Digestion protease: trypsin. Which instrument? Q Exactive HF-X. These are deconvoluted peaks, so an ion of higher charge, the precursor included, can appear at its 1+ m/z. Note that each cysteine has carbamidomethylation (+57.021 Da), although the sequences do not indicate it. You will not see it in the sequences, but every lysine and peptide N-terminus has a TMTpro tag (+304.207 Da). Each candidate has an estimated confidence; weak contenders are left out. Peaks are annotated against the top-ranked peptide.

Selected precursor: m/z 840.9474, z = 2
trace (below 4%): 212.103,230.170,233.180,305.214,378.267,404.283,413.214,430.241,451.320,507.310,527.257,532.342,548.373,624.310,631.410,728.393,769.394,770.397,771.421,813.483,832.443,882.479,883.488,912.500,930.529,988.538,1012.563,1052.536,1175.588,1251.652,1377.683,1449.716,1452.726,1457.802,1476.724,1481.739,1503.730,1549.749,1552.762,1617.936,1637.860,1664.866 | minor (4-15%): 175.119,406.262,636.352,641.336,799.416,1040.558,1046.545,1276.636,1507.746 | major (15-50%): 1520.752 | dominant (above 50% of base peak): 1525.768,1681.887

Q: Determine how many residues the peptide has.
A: The peptide has 12 residues.

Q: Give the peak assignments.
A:
175.119 → y1 +R
430.241 → y4 +PAS
641.336 → y6 +PN
769.394 → y7 +Q
882.479 → y8 +L
406.262 → b1 +T
507.310 → b2 +T
636.352 → b3 +E
799.416 → b4 +Y
912.500 → b5 +L
1040.558 → b6 +Q
1251.652 → b8 +PN
413.214 → y4-NH3
527.257 → y5-NH3
624.310 → y6-NH3
378.267 → a1
771.421 → a4
1012.563 → a6
305.214 → whole tag

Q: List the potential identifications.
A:
- TTEYLQPNPASR (firm, 99%)

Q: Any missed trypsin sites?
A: None were missed.

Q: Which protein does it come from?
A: Endophilin-A2 (SH3GL1, A0A9F2QZB2), residues 54 to 65.

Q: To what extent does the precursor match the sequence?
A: Theoretical m/z 840.9474; mass error -0.1 ppm.